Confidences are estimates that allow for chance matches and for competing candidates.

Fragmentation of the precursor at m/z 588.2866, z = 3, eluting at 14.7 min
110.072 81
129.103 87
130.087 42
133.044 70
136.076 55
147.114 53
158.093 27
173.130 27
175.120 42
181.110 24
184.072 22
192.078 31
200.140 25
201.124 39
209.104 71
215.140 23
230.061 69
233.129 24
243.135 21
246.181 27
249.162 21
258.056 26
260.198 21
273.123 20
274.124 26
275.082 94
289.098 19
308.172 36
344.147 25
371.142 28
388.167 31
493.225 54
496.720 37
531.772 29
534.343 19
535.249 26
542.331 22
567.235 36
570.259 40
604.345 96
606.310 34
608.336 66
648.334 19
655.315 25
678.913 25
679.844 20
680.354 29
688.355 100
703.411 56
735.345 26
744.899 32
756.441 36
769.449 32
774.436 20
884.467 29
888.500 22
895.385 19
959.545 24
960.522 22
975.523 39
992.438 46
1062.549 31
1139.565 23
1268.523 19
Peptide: C(cam)NIC(cam)GAQFNRPANLK
Est. probability: 99%
Could also be: none
Molecular formula: C73H119N25O22S2 | Monoisotopic mass: 1761.8403 Da | Precursor error: -1.3 ppm | Intensity explained: 31% | Protein: B-cell lymphoma 6 protein (BCL6, P41182) | Location: 576-590 | Organism: Homo sapiens | Observed mass: 1761.838 Da
Fragment matches: 688.355 [y12^2], 275.082 [b2], 129.103 [y1-18], 133.044 [a1], 608.336 [y11^2], 147.114 [y1], 130.087 [y1-17], 744.899 [y13^2], 388.167 [b3], 371.142 [b3-17], 258.056 [b2-17], 959.545 [y8], 542.331 [y5], 260.198 [y2], 679.844 [y12-17^2], 289.098 [int(C(cam)GA)]

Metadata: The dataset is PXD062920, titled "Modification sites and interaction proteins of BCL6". Taxon: Homo sapiens. Digestion: trypsin. The measurements used Orbitrap Fusion Lumos as the mass spectrometer and HCD for fragmentation.